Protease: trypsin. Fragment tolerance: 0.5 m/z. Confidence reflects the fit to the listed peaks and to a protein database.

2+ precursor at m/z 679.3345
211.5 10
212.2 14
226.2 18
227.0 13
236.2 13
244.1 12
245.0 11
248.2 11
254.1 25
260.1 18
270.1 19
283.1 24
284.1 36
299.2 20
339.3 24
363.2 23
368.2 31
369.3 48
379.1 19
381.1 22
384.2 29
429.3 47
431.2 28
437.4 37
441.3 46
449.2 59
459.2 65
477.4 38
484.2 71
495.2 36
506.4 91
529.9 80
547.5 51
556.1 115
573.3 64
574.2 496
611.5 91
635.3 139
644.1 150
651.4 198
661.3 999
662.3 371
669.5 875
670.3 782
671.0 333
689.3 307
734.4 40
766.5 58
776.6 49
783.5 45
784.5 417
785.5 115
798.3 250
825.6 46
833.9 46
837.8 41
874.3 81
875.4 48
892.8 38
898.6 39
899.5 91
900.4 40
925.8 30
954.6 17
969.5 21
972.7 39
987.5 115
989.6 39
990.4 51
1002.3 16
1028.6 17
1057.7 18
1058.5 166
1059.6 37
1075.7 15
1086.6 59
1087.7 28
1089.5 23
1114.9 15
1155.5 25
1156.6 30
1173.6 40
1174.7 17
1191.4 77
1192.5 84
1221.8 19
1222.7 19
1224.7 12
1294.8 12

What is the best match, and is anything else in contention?
R(+10)YEDDGQLVSR(+10) (confidence 0.99)

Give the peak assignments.
254.1 → y2-H2O
431.2 → a3
459.2 → b3
484.2 → y4
556.1 → b4-H2O
574.2 → b4
651.4 → y6-H2O
669.5 → y6
689.3 → b5
766.5 → y7-H2O
784.5 → y7
785.5 → y7 isotope
874.3 → b7
875.4 → b7 isotope
899.5 → y8
900.4 → y8 isotope
969.5 → b8-H2O
987.5 → b8
1058.5 → a9
1086.6 → b9
1087.7 → b9 isotope
1155.5 → b10-H2O
1156.6 → b10-NH3
1191.4 → y10